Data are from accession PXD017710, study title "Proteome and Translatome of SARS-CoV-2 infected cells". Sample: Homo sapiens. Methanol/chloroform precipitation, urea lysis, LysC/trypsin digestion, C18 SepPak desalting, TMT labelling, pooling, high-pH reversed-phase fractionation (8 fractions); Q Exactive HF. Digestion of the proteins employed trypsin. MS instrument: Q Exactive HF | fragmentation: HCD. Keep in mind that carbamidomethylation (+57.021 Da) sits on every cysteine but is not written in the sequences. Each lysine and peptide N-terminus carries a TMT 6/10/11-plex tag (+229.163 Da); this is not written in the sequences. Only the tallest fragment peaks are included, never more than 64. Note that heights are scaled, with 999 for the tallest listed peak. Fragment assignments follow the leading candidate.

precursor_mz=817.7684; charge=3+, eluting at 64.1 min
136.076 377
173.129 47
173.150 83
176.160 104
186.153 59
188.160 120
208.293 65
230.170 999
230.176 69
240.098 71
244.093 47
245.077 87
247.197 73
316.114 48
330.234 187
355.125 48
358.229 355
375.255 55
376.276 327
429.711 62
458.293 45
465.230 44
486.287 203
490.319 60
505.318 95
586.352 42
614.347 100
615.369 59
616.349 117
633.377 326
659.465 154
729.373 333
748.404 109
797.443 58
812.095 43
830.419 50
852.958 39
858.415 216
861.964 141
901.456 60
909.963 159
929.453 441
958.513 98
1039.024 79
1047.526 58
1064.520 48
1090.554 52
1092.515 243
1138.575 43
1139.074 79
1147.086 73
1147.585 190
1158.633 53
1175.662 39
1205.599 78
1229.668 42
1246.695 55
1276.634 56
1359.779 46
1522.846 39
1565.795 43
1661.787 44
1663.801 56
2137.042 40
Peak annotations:
y1 +K 376.276
y2 +E 505.318
y3 +Q 633.377
y4 +D 748.404
y8 1175.662
y9 +A 1246.695
y10 +L 1359.779
y11 +Y 1522.846
y12^2+ +A 797.443
y13^2+ +E 861.964
b1 +Q 358.229
b2 +Q 486.287
b3 +Q 614.347
b4 +D 729.373
b5 +E 858.415
b6 +A 929.453
b7 +Y 1092.515
b8 +L 1205.599
b9 +A 1276.634
b14^2+ 909.963
y3-H2O 615.369
y3-NH3 616.349
y6-NH3 958.513
y8-NH3 1158.633
y9-NH3 1229.668
y13-H2O^2+ 852.958
y16-NH3^2+ 1039.024
b14-NH3^2+ 901.456
a1 330.234
a2 458.293
a3 586.352
a5 830.419
a7 1064.520
prec-NH3^3+ 812.095
internal QD 244.093
internal DE 245.077
internal DEA 316.114
imm. Y 136.076
cleaved tag 230.170
Peptide candidates: {"QQQDEAYLASLRADQEK": 0.99}
Mods: only the fixed ones; Molecular formula: C99[13C]8H173N27[15N]2O36; Monoisotopic mass: 2450.2807 Da; Share of listed intensity explained: 77%; Cleavages seen: 13 of 16; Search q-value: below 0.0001; From protein: FAS-associated factor 2 (FAF2, Q96CS3); Residues: 291-307